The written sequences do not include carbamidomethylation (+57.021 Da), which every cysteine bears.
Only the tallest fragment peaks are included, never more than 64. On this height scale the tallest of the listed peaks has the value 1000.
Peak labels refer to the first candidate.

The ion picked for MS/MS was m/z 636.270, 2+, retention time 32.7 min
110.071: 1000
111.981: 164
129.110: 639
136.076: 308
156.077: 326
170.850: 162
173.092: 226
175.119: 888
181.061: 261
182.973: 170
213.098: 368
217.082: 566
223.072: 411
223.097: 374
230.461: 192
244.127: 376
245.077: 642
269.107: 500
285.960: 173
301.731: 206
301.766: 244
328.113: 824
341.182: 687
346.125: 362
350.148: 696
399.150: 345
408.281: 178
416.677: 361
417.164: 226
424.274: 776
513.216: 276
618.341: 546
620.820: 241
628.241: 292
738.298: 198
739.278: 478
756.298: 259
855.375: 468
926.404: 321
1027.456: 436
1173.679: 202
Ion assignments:
m/z 156.077: y1+
m/z 213.098: y2+
m/z 513.216: y4+
m/z 628.241: y5+
m/z 756.298: y6+
m/z 855.375: y7+
m/z 926.404: y8+
m/z 1027.456: y9+
m/z 245.077: b2+
m/z 346.125: b3+
m/z 417.164: b4+
m/z 738.298: y6-H2O+
m/z 739.278: y6-NH3+
m/z 328.113: b3-H2O+
m/z 399.150: b4-H2O+
m/z 217.082: a2+
m/z 173.092: internal-TA
m/z 110.071: immonium H
m/z 136.076: immonium Y
Likeliest peptide: DETAVQDYHGH
Conf.: confident, 99%
Modified residues: none; Calculated monoisotopic mass: 1270.5214 Da; Explained intensity: 48%; Bonds covered: 8 of 10; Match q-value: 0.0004; Order not fixed by the main ion series: D1-E2, Y8-H9

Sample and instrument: Organism: Homo sapiens. Experimental condition: material: brain tissue, entorhinal cortex; clinical group: Alzheimer's disease (Braak stage III-IV); extract: NAS-d3 chemical acetylation, unenriched peptides (global proteome and acetylome). The protease here was trypsin. Acquired on Q Exactive HF with HCD.